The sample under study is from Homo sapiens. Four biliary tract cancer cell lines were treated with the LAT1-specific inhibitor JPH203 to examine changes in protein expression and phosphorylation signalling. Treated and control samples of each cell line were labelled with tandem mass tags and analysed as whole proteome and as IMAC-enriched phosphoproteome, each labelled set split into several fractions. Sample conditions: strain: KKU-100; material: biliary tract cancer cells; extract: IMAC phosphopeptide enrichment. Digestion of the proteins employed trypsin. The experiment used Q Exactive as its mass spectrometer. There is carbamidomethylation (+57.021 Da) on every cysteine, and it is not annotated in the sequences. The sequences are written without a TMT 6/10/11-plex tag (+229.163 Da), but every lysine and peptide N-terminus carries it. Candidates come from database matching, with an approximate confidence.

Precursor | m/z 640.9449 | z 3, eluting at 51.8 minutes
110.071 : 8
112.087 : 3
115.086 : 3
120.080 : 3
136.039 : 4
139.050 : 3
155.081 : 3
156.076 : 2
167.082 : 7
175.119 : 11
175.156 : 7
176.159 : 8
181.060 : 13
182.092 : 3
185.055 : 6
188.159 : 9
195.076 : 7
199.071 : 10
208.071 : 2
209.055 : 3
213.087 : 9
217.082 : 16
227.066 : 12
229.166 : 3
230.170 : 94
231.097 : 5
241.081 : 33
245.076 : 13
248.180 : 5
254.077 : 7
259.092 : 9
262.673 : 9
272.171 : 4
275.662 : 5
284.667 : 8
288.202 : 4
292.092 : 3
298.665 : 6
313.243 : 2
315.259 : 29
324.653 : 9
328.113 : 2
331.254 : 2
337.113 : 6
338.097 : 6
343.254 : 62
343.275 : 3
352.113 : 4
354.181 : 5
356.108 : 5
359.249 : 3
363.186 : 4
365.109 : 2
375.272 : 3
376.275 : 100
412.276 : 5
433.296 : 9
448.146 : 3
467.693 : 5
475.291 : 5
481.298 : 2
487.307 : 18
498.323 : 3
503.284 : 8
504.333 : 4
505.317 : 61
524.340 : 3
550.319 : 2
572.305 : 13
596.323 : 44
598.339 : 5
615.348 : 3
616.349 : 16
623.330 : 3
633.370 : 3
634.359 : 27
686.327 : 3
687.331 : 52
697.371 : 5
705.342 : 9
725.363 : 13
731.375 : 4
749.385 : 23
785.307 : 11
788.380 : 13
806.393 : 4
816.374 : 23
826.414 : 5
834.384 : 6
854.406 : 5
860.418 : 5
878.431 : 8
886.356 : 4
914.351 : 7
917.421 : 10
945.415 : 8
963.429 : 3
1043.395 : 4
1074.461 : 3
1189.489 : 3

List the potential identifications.
ICS[+79.9663]DEEEDEEK
Confidence in the match: confident, 99%

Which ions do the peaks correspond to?
y1+ 376.28, whole tag 230.17, b1+ 343.25, y2+ 505.32, b4-H3PO4+ 687.33, internal EE-H2O 241.08, a1+ 315.26, y3+ 634.36, b5-H3PO4+ 816.37, y4+ 749.39, y2-H2O+ 487.31, y3-H2O+ 616.35, internal DE-CO 217.08, b3-H3PO4+ 572.31, internal DE 245.08, internal DE-H2O 227.07, b4+ 785.31, internal EE 259.09, b2+ 503.28, b6-H3PO4+ 945.42, y5+ 878.43, b5+ 914.35, y5-H2O+ 860.42, internal EE-CO 231.10, a2+ 475.29, a5+ 886.36, y4-H2O+ 731.38, b6+ 1043.40, b8-H3PO4+ 1189.49, y1-NH3+ 359.25, b7-H3PO4+ 1074.46

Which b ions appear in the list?
b1, b2, b4, b5 and b6.

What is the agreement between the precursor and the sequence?
Calc. m/z 640.9444, error +0.8 ppm.